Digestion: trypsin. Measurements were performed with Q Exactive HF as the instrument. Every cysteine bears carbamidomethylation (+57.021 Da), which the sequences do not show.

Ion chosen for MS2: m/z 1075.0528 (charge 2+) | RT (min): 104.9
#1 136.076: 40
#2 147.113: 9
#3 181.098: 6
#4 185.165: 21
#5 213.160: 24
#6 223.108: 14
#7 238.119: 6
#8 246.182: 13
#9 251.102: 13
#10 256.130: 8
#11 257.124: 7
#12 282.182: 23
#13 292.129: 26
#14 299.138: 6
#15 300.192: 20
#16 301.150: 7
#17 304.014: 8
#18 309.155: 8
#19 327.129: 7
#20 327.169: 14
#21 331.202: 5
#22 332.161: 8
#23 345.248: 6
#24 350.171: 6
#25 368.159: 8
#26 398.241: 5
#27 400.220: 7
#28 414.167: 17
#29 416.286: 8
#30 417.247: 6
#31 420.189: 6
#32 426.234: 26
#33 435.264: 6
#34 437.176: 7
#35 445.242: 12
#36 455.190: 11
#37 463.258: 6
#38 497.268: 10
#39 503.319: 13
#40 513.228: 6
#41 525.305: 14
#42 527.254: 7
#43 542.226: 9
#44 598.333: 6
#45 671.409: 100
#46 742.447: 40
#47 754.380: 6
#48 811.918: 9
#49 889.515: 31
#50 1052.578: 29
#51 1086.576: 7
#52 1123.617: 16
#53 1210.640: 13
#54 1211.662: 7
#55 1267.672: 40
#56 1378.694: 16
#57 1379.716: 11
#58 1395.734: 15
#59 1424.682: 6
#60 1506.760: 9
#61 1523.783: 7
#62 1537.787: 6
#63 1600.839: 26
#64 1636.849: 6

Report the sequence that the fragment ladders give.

The precursor at m/z 1075.0528, charge 2+, has a neutral mass of 2148.091 Da.

Start at 19.018 (water plus a proton) and follow the y series from the C-terminus:
y1 147.113: +128.095 = K
y2 246.182: +99.069 = V
y3 345.248: +99.066 = V
y4 416.286: +71.038 = A
y5 503.319: +87.033 = S
y7 671.409: +168.090 = a gap consistent with A + P
y8 742.447: +71.038 = A
y9 889.515: +147.068 = F
y10 1052.578: +163.063 = Y
y11 1123.617: +71.039 = A
y12 1210.640: +87.023 = S
y13 1267.672: +57.032 = G
y14 1395.734: +128.062 = Q
y15 1523.783: +128.049 = Q
From the last y ion up to MH+: 625.32 = an open gap

b ions read from the N-terminal end; the starting point is a proton (1.007):
b2 213.160: +212.153 = a gap consistent with L/I + V
b3 300.192: +87.032 = S
b4 463.258: +163.066 = Y
b6 754.380: +291.122 = a gap consistent with Q + Y

b 463.258 plus y 1523.783 differs from the neutral mass plus two protons by 163.06 = Y

That gives <212.153>SYYQQGSAYFA<168.090>SAVVK; these steps do not settle the rest.

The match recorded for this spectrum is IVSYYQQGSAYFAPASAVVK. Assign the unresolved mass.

212.153: IV, 212.152 by calculation
168.090: PA, 168.090 by calculation
Its calculated mass is 2148.089 Da, and the precursor gives 2148.091.

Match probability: 99%
Ions assigned:
| m/z | ion |
|---|---|
| 147.113 | y1 +K |
| 246.182 | y2 +V |
| 345.248 | y3 +V |
| 416.286 | y4 +A |
| 503.319 | y5 +S |
| 671.409 | y7 +PA |
| 742.447 | y8 +A |
| 889.515 | y9 +F |
| 1052.578 | y10 +Y |
| 1123.617 | y11 +A |
| 1210.640 | y12 +S |
| 1267.672 | y13 +G |
| 1395.734 | y14 +Q |
| 1523.783 | y15 +Q |
| 213.160 | b2 +IV |
| 300.192 | b3 +S |
| 463.258 | b4 +Y |
| 754.380 | b6 +YQ |
| 1378.694 | y14-NH3 |
| 1506.760 | y15-NH3 |
| 282.182 | b3-H2O |
| 445.242 | b4-H2O |
| 185.165 | a2 |
| 435.264 | a4 |
| 223.108 | internal SY-CO |
| 238.119 | internal PAS-H2O |
| 251.102 | internal SY |
| 256.130 | internal PAS |
| 257.124 | internal QQ |
| 292.129 | internal YQ |
| 327.169 | internal APAS |
| 332.161 | internal VSY-H2O |
| 350.171 | internal VSY |
| 414.167 | internal SYY |
| 420.189 | internal YQQ |
| 426.234 | internal PASAV |
| 455.190 | internal YYQ |
| 525.305 | internal PASAVV |
| 542.226 | internal SYYQ |
| 136.076 | imm(Y) |